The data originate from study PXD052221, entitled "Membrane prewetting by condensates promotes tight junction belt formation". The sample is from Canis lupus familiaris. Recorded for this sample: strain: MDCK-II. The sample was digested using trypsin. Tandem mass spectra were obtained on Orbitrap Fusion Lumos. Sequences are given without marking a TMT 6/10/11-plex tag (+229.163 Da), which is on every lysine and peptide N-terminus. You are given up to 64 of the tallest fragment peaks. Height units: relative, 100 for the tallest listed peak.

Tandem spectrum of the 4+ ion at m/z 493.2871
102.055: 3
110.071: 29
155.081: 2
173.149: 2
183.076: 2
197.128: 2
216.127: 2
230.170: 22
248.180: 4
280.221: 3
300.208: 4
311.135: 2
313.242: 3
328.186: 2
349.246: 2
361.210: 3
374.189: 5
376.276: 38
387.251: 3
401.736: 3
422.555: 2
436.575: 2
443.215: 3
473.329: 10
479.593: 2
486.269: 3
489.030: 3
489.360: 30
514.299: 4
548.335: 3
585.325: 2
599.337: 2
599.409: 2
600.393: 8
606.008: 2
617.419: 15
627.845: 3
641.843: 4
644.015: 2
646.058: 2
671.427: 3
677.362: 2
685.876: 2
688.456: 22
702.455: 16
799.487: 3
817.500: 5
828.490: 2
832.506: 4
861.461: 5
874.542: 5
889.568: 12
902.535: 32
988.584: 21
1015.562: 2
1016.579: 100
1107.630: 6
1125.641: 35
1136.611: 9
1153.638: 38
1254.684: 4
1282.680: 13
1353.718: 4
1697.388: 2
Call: KDAENHEAQLK [0.99]
Mods: only the fixed ones
Theoretical neutral mass: 1969.1201 Da
Matched intensity: 80%
Bonds covered: 9 of 10
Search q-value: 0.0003
Protein: Nuclear migration protein nudC (NUDC, A0A8C0PXV1)
Residues: 123-133
Peak labels:
102.055: 3 = E immonium
110.071: 29 = H immonium
155.081: 2 = unknown
173.149: 2 = unknown
183.076: 2 = unknown
197.128: 2 = unknown
216.127: 2 = unknown
230.170: 22 = intact tag
248.180: 4 = unknown
280.221: 3 = unknown
300.208: 4 = unknown
311.135: 2 = unknown
313.242: 3 = unknown
328.186: 2 = unknown
349.246: 2 = unknown
361.210: 3 = unknown
374.189: 5 = unknown
376.276: 38 = y1
387.251: 3 = b3++
401.736: 3 = unknown
422.555: 2 = unknown
436.575: 2 = unknown
443.215: 3 = unknown
473.329: 10 = unknown
479.593: 2 = unknown
486.269: 3 = unknown
489.030: 3 = parent-NH3++++
489.360: 30 = y2
514.299: 4 = unknown
548.335: 3 = unknown
585.325: 2 = unknown
599.337: 2 = unknown
599.409: 2 = y3-H2O
600.393: 8 = y3-NH3
606.008: 2 = unknown
617.419: 15 = y3
627.845: 3 = unknown
641.843: 4 = b7++
644.015: 2 = unknown
646.058: 2 = unknown
671.427: 3 = y4-NH3
677.362: 2 = b8++
685.876: 2 = unknown
688.456: 22 = y4
702.455: 16 = b2
799.487: 3 = y5-H2O
817.500: 5 = y5
828.490: 2 = unknown
832.506: 4 = unknown
861.461: 5 = unknown
874.542: 5 = a4
889.568: 12 = unknown
902.535: 32 = b4
988.584: 21 = a5
1015.562: 2 = unknown
1016.579: 100 = b5
1107.630: 6 = unknown
1125.641: 35 = a6
1136.611: 9 = b6-NH3
1153.638: 38 = b6
1254.684: 4 = a7
1282.680: 13 = b7
1353.718: 4 = b8
1697.388: 2 = unknown